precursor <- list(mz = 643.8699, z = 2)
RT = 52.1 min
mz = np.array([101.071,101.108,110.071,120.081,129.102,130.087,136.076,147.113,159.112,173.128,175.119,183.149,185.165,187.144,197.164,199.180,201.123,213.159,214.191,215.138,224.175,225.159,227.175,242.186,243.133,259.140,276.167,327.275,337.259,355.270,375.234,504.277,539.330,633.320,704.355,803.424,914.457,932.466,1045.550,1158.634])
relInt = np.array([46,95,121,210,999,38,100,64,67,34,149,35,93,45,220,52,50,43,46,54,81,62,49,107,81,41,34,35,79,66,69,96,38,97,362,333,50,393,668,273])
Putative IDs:
1. KLLEVAEEVTR	very high, 99%
Molecular formula: C56H99N15O19
Monoisotopic mass: 1285.7242 Da
Mass error: +0.8 ppm
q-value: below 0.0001
Protein: RNA polymerase II transcriptional coactivator (Ssb-c31a, Q9VLR5)
Protein positions: 96-106
Protein's organism: Drosophila melanogaster
Order not fixed by the main ion series: none
Fragment assignments:
ion	m/z
y1	175.12
y2	276.17
y3	375.23
y4	504.28
y5	633.32
y6	704.36
y7	803.42
y8	932.47
y9	1045.55
y10	1158.63
b2	242.19
b3	355.27
y2-NH3	259.14
y8-H2O	914.46
b2-H2O	224.18
b2-NH3	225.16
b3-H2O	337.26
a1	101.11
a2	214.19
a3	327.28
int(VT-CO)	173.13
int(LL-CO)	199.18
int(VT)	201.12
int(LE-CO)	215.14
int(LL)	227.18
int(LE)	243.13

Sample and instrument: The sample analysed here came from Drosophila melanogaster. Peptides were generated by digestion with trypsin. Instrument: Q Exactive, HCD.